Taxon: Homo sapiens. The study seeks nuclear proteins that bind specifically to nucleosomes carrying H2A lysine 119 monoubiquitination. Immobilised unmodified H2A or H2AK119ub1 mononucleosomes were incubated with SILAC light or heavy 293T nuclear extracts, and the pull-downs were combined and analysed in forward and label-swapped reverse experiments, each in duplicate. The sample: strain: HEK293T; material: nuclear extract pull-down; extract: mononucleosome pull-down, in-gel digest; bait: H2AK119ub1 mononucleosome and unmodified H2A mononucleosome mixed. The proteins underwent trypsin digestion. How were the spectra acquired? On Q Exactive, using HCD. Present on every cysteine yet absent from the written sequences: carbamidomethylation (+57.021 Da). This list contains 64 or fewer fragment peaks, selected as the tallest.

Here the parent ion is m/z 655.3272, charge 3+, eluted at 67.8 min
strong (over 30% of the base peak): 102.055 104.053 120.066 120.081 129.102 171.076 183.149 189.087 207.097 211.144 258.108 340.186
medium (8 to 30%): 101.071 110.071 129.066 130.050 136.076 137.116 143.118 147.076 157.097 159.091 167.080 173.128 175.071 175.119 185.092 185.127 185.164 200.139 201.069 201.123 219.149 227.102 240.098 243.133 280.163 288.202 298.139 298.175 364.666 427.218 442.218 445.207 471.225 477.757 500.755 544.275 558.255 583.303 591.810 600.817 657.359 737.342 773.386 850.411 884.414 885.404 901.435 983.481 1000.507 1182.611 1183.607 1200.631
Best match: QEAKPEAFVLSPLEMSST
Confidence in the match: 0.90
Formula: C86H138N20O30S | Calculated monoisotopic mass: 1962.9608 Da | Precursor error: -0.5 ppm | Explained intensity: 79% | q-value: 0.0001 | Source protein: Mediator of DNA damage checkpoint protein 1 (MDC1, Q14676) | Protein positions: 2072-2089 | Organism: Homo sapiens | Order not fixed by the main ion series: Q1-E2, A3-F8, L10-S11, P12-S16
Peak identities:
- 120.066: y1
- 207.097: y2
- 258.108: b2
- 901.435: b8
- 1000.507: b9
- 500.755: b9(2+)
- 1200.631: b11
- 600.817: b11(2+)
- 102.055: y1-18
- 189.087: y2-18
- 240.098: b2-18
- 737.342: b7-17
- 884.414: b8-17
- 442.218: b8-18(2+)
- 983.481: b9-17
- 1182.611: b11-18
- 1183.607: b11-17
- 591.810: b11-18(2+)
- 101.071: a1
- 147.076: internal SS-28
- 157.097: internal SP-28
- 167.080: internal SP-18
- 173.128: internal LS-28
- 175.071: internal SS
- 183.149: internal PL-28
- 185.092: internal SP
- 200.139: internal AK
- 201.123: internal LS
- 211.144: internal PL
- 227.102: internal PE
- 243.133: internal LE
- 280.163: internal LSP-18
- 298.139: internal PEA
- 298.175: internal LSP
- 340.186: internal PLE
- 427.218: internal SPLE
- 445.207: internal PEAF
- 471.225: internal PLEM
- 544.275: internal PEAFV
- 558.255: internal PLEMS
- 657.359: internal PEAFVL
- 104.053: imm. M
- 120.081: imm. F